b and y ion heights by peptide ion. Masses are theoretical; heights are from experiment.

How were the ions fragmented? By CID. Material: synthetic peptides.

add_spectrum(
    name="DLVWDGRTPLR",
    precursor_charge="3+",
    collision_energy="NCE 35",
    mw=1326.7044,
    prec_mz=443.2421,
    mz=[175.119,193.132,229.118,243.655,288.203,321.706,328.187,350.217,385.256,407.730,421.711,472.235,486.303,500.770,514.266,550.304,606.846,629.293,642.405,686.314,699.426,814.453,943.463],
    relInt=[1,1,26,1,1,1,14,9,1,6,1,1,1,65,1,100,1,1,1,1,1,1,1],
    assignment=["y1","y3++","b2","y4++","y2","y5++","b3","y6++","y3","y7++","b7++","b8++","y4","y8++","b4","y9++","y10++","b5","y5","b6","y6","y7","b8"]
)

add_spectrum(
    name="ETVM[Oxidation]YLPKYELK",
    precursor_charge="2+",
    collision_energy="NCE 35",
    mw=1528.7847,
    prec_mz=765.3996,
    mz=[231.098,260.197,330.166,389.229,389.239,445.771,477.201,527.303,552.303,571.284,600.820,640.265,650.354,680.398,692.347,753.349,777.451,850.401,890.535,978.496,1053.598,1141.560,1200.633,1270.602,1299.702,1383.687,1400.749],
    relInt=[1,17,2,4,4,1,3,2,11,1,29,4,23,5,4,6,100,1,39,1,36,4,13,24,2,9,1],
    assignment=["b2","y2","b3","y6++","y3","y7++","b4","y8++","y4","b9++","y9++","b5","y10++","y5","b11++","b6","y6","b7","y7","b8","y8","b9","y9","b10","y10","b11","y11"]
)

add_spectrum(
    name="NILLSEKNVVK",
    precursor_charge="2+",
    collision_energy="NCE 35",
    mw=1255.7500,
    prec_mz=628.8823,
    mz=[228.134,246.181,294.197,341.218,345.250,402.235,454.302,456.761,459.293,506.295,515.319,541.334,555.830,571.861,587.388,670.377,716.430,798.472,803.462,912.515,916.546,1011.583,1029.630,1110.652,1142.714],
    relInt=[24,15,2,67,4,7,17,7,23,16,100,12,5,22,37,7,18,8,86,12,80,39,78,39,1],
    assignment=["b2","y2","y5++","b3","y3","y7++","b4","b8++","y4","b9++","y9++","b5","b10++","y10++","y5","b6","y6","b7","y7","b8","y8","b9","y9","b10","y10"]
)

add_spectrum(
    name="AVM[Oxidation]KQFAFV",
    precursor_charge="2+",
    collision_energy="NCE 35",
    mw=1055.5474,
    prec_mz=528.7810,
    mz=[171.113,265.155,318.148,336.192,361.189,370.211,396.707,443.728,446.243,470.241,483.260,493.262,574.302,611.319,721.370,739.414,792.407,886.449,939.476],
    relInt=[3,39,7,5,1,1,8,26,4,100,6,5,5,2,18,12,66,21,17],
    assignment=["b2","y2","b3","y3","b6++","y6++","b7++","y7++","b4","b8++","y4","y8++","b5","y5","b6","y6","b7","y7","b8"]
)

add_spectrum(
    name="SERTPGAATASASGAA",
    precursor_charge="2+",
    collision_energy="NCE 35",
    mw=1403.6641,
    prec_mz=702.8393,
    mz=[217.082,218.114,305.146,373.183,376.183,385.693,436.217,463.215,471.736,474.231,515.252,534.252,550.770,571.283,594.286,594.802,622.797,628.305,635.299,658.315,699.342,770.379,777.374,834.395,871.427,931.448,942.464,1029.496,1032.496,1100.533,1187.565,1188.597,1244.587],
    relInt=[1,1,6,7,5,1,1,14,2,27,4,10,7,3,16,18,29,5,21,100,1,27,2,1,18,34,34,18,5,25,7,4,2],
    assignment=["b2","y3","y4","b3","y5","b8++","b9++","y6","b10++","b4","b11++","y7","b12++","b5","b13++","y14++","b14++","b6","y8","b15++","b7","b8","y10","y11","b9","y12","b10","b11","y13","b12","b13","y14","b14"]
)

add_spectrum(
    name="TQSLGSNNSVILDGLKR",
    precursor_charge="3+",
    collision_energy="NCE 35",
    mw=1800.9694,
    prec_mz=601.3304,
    mz=[175.119,230.114,237.163,317.146,351.219,407.761,430.230,457.295,473.319,487.251,500.811,574.283,588.346,614.854,658.370,686.881,701.430,743.423,786.939,802.369,814.436,814.515,889.401,913.583,988.469,1000.615,1101.553,1315.733,1499.770],
    relInt=[1,9,1,2,1,1,1,1,1,1,1,1,1,2,4,27,1,20,100,1,1,1,1,1,1,1,1,1,1],
    assignment=["y1","b2","y4++","b3","y6++","y7++","b4","y8++","y4","b5","y9++","b6","y5","y11++","y12++","y13++","y6","y14++","y15++","b8","b16++","y7","b9","y8","b10","y9","b11","y12","b15"]
)

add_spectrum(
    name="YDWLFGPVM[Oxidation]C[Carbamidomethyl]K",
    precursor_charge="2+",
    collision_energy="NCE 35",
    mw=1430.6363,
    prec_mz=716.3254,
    mz=[279.098,307.143,354.164,427.699,484.241,553.247,577.280,578.261,634.794,707.321,725.329,782.351,854.390,879.404,967.474,978.472,1125.507,1153.553,1268.580,1285.538],
    relInt=[3,6,1,1,1,1,34,46,1,99,44,22,100,1,31,11,8,6,1,4],
    assignment=["b2","y2","y6++","y7++","y8++","y4","y9++","b4","y10++","y6","b5","b6","y7","b7","y8","b8","b9","y9","y10","b10"]
)

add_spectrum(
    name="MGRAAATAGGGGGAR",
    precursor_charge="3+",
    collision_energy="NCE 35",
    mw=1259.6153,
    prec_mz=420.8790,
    mz=[152.092,173.089,175.119,180.603,189.069,209.114,237.625,244.126,246.156,266.135,279.644,301.654,303.178,330.168,345.170,352.178,360.199,365.687,387.696,394.198,416.207,417.220,423.215,451.219,458.733,474.242,479.730,487.245,508.241,531.263,536.784,543.759,558.282,565.295,602.300,659.329,703.348,730.366,774.385,787.388,844.409,901.431],
    relInt=[1,3,5,1,1,4,11,1,2,26,1,26,12,10,1,19,31,59,8,41,1,12,1,15,1,72,9,2,4,100,2,2,8,3,8,16,1,17,1,6,1,1],
    assignment=["y3++","b3++","y1","y4++","b2","y5++","y6++","b5++","y2","y7++","b6++","y8++","y3","b7++","b3","y9++","y4","b8++","y10++","b9++","b4","y5","y11++","b11++","y12++","y6","b12++","b5","b13++","y7","y13++","b14++","b6","y14++","y8","b7","y9","b8","y10","b9","b10","b11"]
)

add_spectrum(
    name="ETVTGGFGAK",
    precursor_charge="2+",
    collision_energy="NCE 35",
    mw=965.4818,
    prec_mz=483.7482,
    mz=[147.113,218.150,231.098,240.134,275.171,319.169,330.166,368.703,419.227,422.240,431.214,479.261,488.235,536.283,545.257,637.330,692.325,736.399,820.384,837.446],
    relInt=[4,4,4,1,19,5,2,20,2,8,4,10,1,100,1,73,1,13,2,1],
    assignment=["y1","y2","b2","y5++","y3","y7++","b3","y8++","y9++","y4","b4","y5","b5","y6","b6","y7","b7","y8","b9","y9"]
)

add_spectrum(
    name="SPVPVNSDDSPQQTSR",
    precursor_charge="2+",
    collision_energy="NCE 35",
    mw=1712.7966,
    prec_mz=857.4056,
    mz=[262.151,284.160,363.199,381.213,480.282,491.257,517.231,594.325,617.768,619.316,667.303,681.357,715.829,765.363,796.384,803.401,911.411,918.428,998.443,1033.454,1095.495,1120.487,1223.554,1234.529,1333.598,1351.612,1430.651,1452.660,1529.719,1539.692],
    relInt=[1,2,1,1,2,2,1,3,2,1,1,1,100,12,3,17,7,7,3,5,1,9,1,12,2,1,26,1,1,1],
    assignment=["y2","b3","y3","b4","b5","y4","y9++","b6","y11++","y5","y12++","b7","y13++","y14++","b8","y7","b9","y8","b10","y9","b11","y10","b12","y11","y12","b13","y13","b14","y14","b15"]
)

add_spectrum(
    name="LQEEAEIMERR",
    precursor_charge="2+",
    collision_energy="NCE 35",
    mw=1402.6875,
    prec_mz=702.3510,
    mz=[242.150,331.220,352.697,371.193,417.219,452.737,460.263,500.235,517.258,571.272,581.780,591.303,615.295,645.809,704.387,813.399,833.430,904.467,944.439,1033.510,1073.482,1162.552,1229.583],
    relInt=[24,90,19,17,8,96,10,14,100,12,54,18,6,30,1,15,12,25,13,7,28,13,69],
    assignment=["b2","y2","y5++","b3","y6++","y7++","y3","b4","y8++","b5","y9++","y4","b10++","y10++","y5","b7","y6","y7","b8","y8","b9","y9","b10"]
)

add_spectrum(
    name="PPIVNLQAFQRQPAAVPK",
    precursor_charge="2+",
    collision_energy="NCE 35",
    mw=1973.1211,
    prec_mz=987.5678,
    mz=[308.197,343.234,407.265,414.271,485.308,521.308,571.327,582.361,606.846,632.862,634.392,696.891,710.420,727.417,745.417,762.451,780.936,784.439,816.454,833.488,833.973,866.521,914.515,939.041,994.579,1108.615,1141.648,1212.685,1264.716,1340.743,1392.775,1453.827,1489.827,1560.865,1567.870,1631.902,1666.939,1730.970,1780.023,1828.023,1877.076],
    relInt=[1,1,4,1,1,2,1,4,1,1,3,9,1,1,3,4,10,1,42,3,3,100,4,3,1,2,3,4,4,3,11,2,1,2,2,5,1,14,1,1,1],
    assignment=["b3","y3","b4","y4","y5","b5","y10++","y6","y11++","b11++","b6","b12++","y7","y13++","b13++","b7","b14++","y14++","b15++","b8","y15++","y8","b17++","y17++","y9","b10","y10","y11","b11","y12","b12","y13","b13","b14","y14","b15","y15","b16","y16","b17","y17"]
)

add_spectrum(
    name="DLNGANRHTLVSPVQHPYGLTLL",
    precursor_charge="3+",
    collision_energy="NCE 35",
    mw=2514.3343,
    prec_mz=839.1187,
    mz=[245.186,343.161,346.234,371.186,400.183,439.715,457.261,459.318,471.220,490.239,516.339,521.290,546.781,585.263,596.315,619.351,639.831,662.867,679.403,688.357,712.401,737.892,741.364,768.943,776.455,801.921,819.467,870.450,878.423,913.514,918.977,966.047,979.470,1000.508,1023.068,1029.019,1041.573,1058.587,1085.561,1092.554,1136.085,1140.641,1144.119,1191.623,1192.627,1200.661,1237.694,1278.655,1324.726,1375.708,1423.794,1474.776,1536.878,1602.835,1637.926,1739.894],
    relInt=[4,1,3,1,1,5,1,3,2,27,4,1,30,4,100,13,73,9,7,5,3,25,7,3,31,42,5,66,10,11,4,2,7,34,4,18,3,5,99,5,94,4,22,16,68,1,44,11,32,1,11,1,2,1,1,1],
    assignment=["y2","b3","y3","b7++","b4","b8++","y8++","y4","b5","b9++","y5","y9++","b10++","b6","b11++","y11++","b12++","y12++","y6","b13++","y13++","b14++","b7","y14++","y7","b15++","y15++","b16++","b8","y8","b17++","y17++","b9","b18++","y18++","b19++","y9","y19++","b20++","b10","b21++","y10","y21++","b11","b22++","y22++","y11","b12","y12","b13","y13","b14","y14","b15","y15","b16"]
)

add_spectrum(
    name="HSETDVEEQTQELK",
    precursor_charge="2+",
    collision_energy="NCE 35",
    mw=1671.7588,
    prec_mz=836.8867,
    mz=[260.197,354.141,389.239,438.227,455.188,464.188,517.298,528.217,552.283,570.215,578.741,618.346,642.771,660.320,669.284,707.292,746.404,763.834,768.357,798.326,875.447,927.369,1004.490,1055.428,1103.558,1156.475,1218.585,1284.534,1319.633,1413.576,1448.675,1526.661,1535.707],
    relInt=[9,10,7,3,8,2,11,1,28,70,3,36,3,2,46,31,40,5,6,52,62,42,98,34,100,15,38,20,72,55,92,37,65],
    assignment=["y2","b3","y3","y7++","b4","b8++","y4","b9++","y9++","b5","b10++","y5","b11++","y11++","b6","b12++","y6","b13++","y13++","b7","y7","b8","y8","b9","y9","b10","y10","b11","y11","b12","y12","b13","y13"]
)